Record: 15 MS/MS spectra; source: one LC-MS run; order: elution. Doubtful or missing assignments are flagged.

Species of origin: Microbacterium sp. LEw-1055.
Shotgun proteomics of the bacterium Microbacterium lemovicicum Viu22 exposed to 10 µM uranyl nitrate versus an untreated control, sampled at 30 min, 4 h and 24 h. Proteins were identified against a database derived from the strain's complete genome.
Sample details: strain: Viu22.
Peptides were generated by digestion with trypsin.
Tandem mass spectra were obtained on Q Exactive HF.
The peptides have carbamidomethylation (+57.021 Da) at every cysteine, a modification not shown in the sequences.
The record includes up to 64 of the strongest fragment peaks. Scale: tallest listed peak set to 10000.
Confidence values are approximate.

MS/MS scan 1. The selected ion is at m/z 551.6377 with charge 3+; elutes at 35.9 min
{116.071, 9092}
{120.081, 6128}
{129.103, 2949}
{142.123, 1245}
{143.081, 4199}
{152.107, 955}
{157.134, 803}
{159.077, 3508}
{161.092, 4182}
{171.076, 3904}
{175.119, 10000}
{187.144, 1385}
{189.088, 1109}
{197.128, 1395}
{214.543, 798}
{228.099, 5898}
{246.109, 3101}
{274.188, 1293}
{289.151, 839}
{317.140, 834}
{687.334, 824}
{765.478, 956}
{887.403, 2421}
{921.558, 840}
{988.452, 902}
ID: STGAFGGHGVILPQRR
Conf.: 0.90
Competing matches: n/a
PTMs: none
Intensity explained: 59%
Bond coverage: 4 of 15
Peak annotations: 120.08 = F immonium, 159.08 = int TG, 161.09 = a2, 171.08 = b2-18, 175.12 = y1, 189.09 = b2, 228.10 = b3-18, 246.11 = b3, 289.15 = a4, 317.14 = b4, 765.48 = y6-17, 921.56 = y8-17

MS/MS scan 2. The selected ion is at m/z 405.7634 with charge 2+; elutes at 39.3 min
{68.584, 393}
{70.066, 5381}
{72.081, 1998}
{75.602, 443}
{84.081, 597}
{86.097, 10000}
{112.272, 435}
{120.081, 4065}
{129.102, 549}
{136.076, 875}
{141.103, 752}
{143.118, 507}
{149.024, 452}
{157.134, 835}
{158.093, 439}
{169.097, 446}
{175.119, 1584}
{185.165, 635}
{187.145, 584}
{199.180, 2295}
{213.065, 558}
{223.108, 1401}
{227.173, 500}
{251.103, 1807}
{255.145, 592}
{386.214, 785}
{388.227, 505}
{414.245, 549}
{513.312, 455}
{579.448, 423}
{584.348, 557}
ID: LLAVAAPR
Conf.: 0.98
Competing matches: n/a
PTMs: none
Intensity explained: 62%
Bond coverage: 4 of 7
Peak annotations: 70.07 = P immonium, 72.08 = V immonium, 86.10 = L/I immonium, 141.10 = int AP-28, 158.09 = y1-17, 169.10 = int AP, 175.12 = y1, 199.18 = a2, 227.17 = b2, 255.15 = y2-17, 414.25 = y4, 513.31 = y5, 584.35 = y6

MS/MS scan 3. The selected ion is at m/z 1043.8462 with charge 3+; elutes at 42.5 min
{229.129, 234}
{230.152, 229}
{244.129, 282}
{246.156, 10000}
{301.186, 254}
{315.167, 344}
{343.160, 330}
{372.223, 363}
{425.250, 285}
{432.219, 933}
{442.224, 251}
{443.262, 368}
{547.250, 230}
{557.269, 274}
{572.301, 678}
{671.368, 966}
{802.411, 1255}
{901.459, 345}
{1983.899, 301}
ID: KTAAAEVETPVVEVAGHEGAEHDVRDADAR
Conf.: 0.90
Competing matches: n/a
PTMs: none
Intensity explained: 97%
Bond coverage: 11 of 29
Peak annotations: 229.13 = y2-17, 230.15 = b2, 244.13 = int TAA, 246.16 = y2, 301.19 = b3, 315.17 = int TAAA, 343.16 = int AAAE, 372.22 = b4, 425.25 = b5-18, 432.22 = y4, 442.22 = b9-18^2, 443.26 = b5, 547.25 = y5, 572.30 = b6, 671.37 = b7, 802.41 = y7, 901.46 = b9

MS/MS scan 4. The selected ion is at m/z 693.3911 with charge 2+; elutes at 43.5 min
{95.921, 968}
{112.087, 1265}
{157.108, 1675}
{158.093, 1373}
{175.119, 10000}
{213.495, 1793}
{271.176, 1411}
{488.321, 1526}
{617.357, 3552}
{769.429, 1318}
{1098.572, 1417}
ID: RVVVAEDESLIR
Conf.: 0.90
Competing matches: n/a
PTMs: none
Intensity explained: 90%
Bond coverage: 4 of 11
Peak annotations: 112.09 = R-17 immonium, 157.11 = y1-18, 158.09 = y1-17, 175.12 = y1, 271.18 = y2-17, 488.32 = y4, 617.36 = y5, 769.43 = b7, 1098.57 = b10

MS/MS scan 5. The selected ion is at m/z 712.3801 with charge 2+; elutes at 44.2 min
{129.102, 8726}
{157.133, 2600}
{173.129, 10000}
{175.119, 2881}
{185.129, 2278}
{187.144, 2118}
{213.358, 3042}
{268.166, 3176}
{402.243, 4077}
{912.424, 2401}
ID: LATLLEEHDGAVR
Conf.: 0.90
Competing matches: n/a
PTMs: none
Intensity explained: 42%
Bond coverage: 4 of 12
Peak annotations: 157.13 = a2, 175.12 = y1, 185.13 = b2, 268.17 = b3-18, 402.24 = y4, 912.42 = y8

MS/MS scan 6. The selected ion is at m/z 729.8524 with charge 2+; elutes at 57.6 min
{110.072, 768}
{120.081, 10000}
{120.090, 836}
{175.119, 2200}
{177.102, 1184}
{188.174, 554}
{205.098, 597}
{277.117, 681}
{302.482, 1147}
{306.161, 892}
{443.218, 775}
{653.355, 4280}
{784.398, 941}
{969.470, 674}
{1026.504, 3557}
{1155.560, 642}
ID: VGFEGGQMPLHMR
Conf.: 0.99
Competing matches: n/a
PTMs: none
Intensity explained: 91%
Bond coverage: 8 of 12
Peak annotations: 110.07 = H immonium, 120.08 = F immonium, 175.12 = y1, 177.10 = int GF-28, 205.10 = int GF, 277.12 = int FE, 306.16 = y2, 443.22 = y3, 653.36 = y5, 784.40 = y6, 969.47 = y8, 1026.50 = y9, 1155.56 = y10

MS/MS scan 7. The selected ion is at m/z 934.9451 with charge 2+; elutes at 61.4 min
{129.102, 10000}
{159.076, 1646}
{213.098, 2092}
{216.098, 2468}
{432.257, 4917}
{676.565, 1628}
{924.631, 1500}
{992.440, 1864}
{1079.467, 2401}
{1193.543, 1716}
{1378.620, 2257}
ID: SAGFKDALSDCGLDVSAR
Conf.: 0.90
Competing matches: n/a
PTMs: only the fixed ones
Intensity explained: 48%
Bond coverage: 6 of 17
Peak annotations: 159.08 = b2, 216.10 = b3, 432.26 = y4, 992.44 = y9, 1079.47 = y10, 1378.62 = y13

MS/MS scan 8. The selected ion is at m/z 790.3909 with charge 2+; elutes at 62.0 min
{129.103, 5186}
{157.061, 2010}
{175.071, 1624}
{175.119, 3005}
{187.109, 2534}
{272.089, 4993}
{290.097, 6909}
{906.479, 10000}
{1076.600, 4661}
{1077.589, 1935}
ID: SSDVDGIGGTQAGFIR
Conf.: 0.90
Competing matches: n/a
PTMs: none
Intensity explained: 67%
Bond coverage: 4 of 15
Peak annotations: 157.06 = b2-18, 175.07 = b2, 175.12 = y1, 272.09 = b3-18, 290.10 = b3, 906.48 = y9

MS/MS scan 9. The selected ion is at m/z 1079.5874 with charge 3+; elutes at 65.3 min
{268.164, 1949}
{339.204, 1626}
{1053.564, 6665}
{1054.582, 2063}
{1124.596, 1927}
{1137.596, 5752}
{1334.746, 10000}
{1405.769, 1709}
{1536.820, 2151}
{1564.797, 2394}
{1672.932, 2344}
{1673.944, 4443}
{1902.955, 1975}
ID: AQRVETPAAAAAPTSAAPVAAPIAPAAAATAPVER
Conf.: 0.60
Competing matches: n/a
Peak annotations: 268.16 = int APV, 339.20 = int AAPV, 1053.56 = y11, 1124.60 = y12, 1137.60 = b12, 1334.75 = y14, 1405.77 = y15, 1564.80 = b17, 1672.93 = y18, 1673.94 = y18 M+1

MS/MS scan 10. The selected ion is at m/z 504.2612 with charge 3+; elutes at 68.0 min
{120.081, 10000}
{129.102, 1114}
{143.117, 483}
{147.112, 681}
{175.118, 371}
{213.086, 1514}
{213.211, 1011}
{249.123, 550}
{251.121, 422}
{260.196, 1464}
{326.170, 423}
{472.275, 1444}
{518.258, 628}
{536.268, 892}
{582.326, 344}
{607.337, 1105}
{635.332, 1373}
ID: RMFTVFEQPDLK
Conf.: 0.90
Competing matches: n/a
PTMs: none
Intensity explained: 90%
Bond coverage: 5 of 11
Peak annotations: 120.08 = F immonium, 129.10 = y1-18, 147.11 = y1, 213.09 = int PD, 249.12 = int FT, 260.20 = y2, 326.17 = int PDL, 472.28 = y4, 518.26 = b4-18, 536.27 = b4, 582.33 = y5-18, 607.34 = a5, 635.33 = b5

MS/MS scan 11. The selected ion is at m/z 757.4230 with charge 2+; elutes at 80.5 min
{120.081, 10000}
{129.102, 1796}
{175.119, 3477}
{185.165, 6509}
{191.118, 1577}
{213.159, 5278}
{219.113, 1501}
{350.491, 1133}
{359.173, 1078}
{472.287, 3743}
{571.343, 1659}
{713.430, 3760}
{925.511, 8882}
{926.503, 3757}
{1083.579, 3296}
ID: LVFAGTPDAAVPSLR
Conf.: 0.90
Competing matches: n/a
PTMs: none
Intensity explained: 84%
Bond coverage: 6 of 14
Peak annotations: 120.08 = F immonium, 175.12 = y1, 185.17 = a2, 191.12 = int FA-28, 213.16 = b2, 219.11 = int FA, 472.29 = y4, 713.43 = y7, 925.51 = y9, 1083.58 = y11

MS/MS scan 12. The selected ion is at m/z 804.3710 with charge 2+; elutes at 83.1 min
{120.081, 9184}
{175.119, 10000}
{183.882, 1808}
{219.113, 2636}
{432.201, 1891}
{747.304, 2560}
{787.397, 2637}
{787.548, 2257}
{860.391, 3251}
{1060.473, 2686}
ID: AFTDLAEIAEDCPR
Conf.: 0.90
Competing matches: n/a
PTMs: only the fixed ones
Intensity explained: 83%
Bond coverage: 6 of 13
Peak annotations: 120.08 = F immonium, 175.12 = y1, 219.11 = b2, 432.20 = y3, 747.30 = y6, 860.39 = y7, 1060.47 = y9

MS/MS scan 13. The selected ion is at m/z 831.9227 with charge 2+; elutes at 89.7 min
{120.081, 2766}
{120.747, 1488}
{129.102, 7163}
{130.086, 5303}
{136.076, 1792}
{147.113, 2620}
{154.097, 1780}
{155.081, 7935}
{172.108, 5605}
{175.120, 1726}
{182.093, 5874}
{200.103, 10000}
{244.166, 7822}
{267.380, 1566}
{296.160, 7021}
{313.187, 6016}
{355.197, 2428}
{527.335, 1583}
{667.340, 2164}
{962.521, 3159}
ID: QAIASDDPVVFFEPK
Conf.: 0.90
Competing matches: n/a
PTMs: none
Intensity explained: 75%
Bond coverage: 5 of 14
Peak annotations: 120.08 = F immonium, 129.10 = y1-18, 130.09 = y1-17, 147.11 = y1, 172.11 = a2, 182.09 = b2-18, 200.10 = b2, 244.17 = y2, 296.16 = b3-17, 313.19 = b3, 355.20 = y3-18, 667.34 = y5

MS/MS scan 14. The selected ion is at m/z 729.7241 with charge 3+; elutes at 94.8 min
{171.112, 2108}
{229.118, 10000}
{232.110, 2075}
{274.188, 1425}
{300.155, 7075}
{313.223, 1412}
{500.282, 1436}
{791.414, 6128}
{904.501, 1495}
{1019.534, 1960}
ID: LDAVAVCVNLLDLPGHPEVR
Conf.: 0.90
Competing matches: n/a
PTMs: only the fixed ones
Intensity explained: 90%
Bond coverage: 7 of 19
Peak annotations: 171.11 = int AV, 229.12 = b2, 274.19 = y2, 300.16 = b3, 500.28 = y4, 791.41 = y7, 904.50 = y8, 1019.53 = y9

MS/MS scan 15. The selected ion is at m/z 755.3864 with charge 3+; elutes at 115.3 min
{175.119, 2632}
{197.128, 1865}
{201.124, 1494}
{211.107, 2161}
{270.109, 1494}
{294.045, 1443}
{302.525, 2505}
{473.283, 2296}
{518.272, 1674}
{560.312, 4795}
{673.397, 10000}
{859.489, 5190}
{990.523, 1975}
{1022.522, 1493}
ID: EVGDTTTLADTAVMSVISAQVR
Conf.: 0.90
Competing matches: n/a
PTMs: none
Intensity explained: 74%
Bond coverage: 6 of 21
Peak annotations: 175.12 = y1, 201.12 = a2, 211.11 = b2-18, 473.28 = y4, 560.31 = y5, 673.40 = y6, 859.49 = y8, 990.52 = y9